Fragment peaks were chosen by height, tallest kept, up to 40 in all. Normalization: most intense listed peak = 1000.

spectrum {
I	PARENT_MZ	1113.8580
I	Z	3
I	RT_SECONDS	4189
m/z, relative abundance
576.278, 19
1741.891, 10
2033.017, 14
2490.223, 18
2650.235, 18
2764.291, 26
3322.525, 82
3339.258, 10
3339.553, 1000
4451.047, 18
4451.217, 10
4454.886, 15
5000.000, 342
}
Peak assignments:
1741.89 → y15
2033.02 → y18
2490.22 → y22
2650.24 → y23
2764.29 → y24
576.28 → b5
3339.55 → parent
Match: YNANINC[Carbamidomethyl]QSQNGFSPLYMAAQENHLEVVK (unlikely, 30%); else YNANINC[Carbamidomethyl]QSQNGFSPLYMAAQENHIEVVK (unlikely, 30%)

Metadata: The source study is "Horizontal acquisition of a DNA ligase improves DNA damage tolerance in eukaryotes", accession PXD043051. Sample origin: Adineta vaga. Sample details: material: whole animal soluble protein extract. The digesting enzyme was trypsin. Note that the instrument was timsTOF Pro.